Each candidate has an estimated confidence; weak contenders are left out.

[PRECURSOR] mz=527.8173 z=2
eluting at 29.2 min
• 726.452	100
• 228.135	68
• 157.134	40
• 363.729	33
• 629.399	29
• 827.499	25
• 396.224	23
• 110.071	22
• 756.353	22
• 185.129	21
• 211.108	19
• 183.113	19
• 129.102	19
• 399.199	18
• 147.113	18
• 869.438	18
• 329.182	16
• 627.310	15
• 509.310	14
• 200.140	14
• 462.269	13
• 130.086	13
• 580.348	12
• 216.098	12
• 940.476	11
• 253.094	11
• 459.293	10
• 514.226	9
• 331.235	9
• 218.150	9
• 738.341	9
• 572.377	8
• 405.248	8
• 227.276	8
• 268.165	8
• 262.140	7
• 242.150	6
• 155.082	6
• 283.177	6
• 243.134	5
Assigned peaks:
  147.113 y(1)
  218.150 y(2)
  331.235 y(3)
  459.293 y(4)
  572.377 y(5)
  629.399 y(6)
  726.452 y(7)
  363.729 y(7)(2+)
  827.499 y(8)
  228.135 b(2)
  329.182 b(3)
  129.102 y(1)-18
  130.086 y(1)-17
  405.248 y(8)-18(2+)
  462.269 y(9)-18(2+)
  211.108 b(2)-17
  200.140 a(2)
  155.082 PG internal
  157.134 LA-28 internal
  185.129 LA internal
  216.098 NT internal
  242.150 LQ internal
  268.165 PGL internal
  396.224 PGLQ internal
  509.310 PGLQL internal
  580.348 PGLQLA internal
Putative peptide: LNTPGLQLAK
P(correct): 99%
Calculated monoisotopic mass: 1053.6182 Da
Matched intensity: 75%
Bonds covered: 8 of 9
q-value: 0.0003
Observed mass: 1053.620 Da
Peptide ends: one end was not made by the enzyme

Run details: The protease here was trypsin. MS2 fragmentation method: HCD.